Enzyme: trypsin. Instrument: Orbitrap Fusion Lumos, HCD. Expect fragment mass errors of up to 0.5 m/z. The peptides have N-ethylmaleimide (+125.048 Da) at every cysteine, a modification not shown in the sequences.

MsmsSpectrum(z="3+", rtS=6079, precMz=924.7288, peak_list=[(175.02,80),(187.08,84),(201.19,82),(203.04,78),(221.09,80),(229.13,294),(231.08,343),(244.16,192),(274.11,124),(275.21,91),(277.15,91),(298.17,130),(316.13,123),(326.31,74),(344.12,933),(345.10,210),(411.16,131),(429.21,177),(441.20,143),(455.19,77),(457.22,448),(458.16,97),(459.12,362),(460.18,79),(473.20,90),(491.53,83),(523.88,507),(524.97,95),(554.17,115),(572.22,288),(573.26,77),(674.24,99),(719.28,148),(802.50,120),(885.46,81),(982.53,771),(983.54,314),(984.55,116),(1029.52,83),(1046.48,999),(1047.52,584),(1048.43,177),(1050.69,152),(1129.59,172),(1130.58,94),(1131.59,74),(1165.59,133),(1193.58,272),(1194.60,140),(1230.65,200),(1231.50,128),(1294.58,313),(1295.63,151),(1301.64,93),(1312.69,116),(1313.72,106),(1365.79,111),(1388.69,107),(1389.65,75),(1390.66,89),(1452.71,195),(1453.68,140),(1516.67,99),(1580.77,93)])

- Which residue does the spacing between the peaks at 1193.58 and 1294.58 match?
  The spacing of 101.00 matches threonine (T), whose residue mass is 101.05.

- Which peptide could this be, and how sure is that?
  [Acetyl]-ADDLDFETGDAGASATFPM[Oxidation]QCSALR
Conf.: 99%

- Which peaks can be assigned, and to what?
  175.02 = y1, 201.19 = a2, 229.13 = b2, 316.13 = a3, 344.12 = b3, 429.21 = y4-NH3 or a4, 457.22 = b4, 458.16 = b4 iso1, 523.88 = y8²⁺, 554.17 = b5-H2O, 572.22 = b5, 573.26 = b5 iso1, 674.24 = y5, 719.28 = b6, 802.50 = y6, 1029.52 = y8-NH3, 1046.48 = y8, 1047.52 = y8 iso1, 1193.58 = y9, 1194.60 = y9 iso1, 1294.58 = y10, 1295.63 = y10 iso1, 1452.71 = y12, 1453.68 = y12 iso1, 1580.77 = y14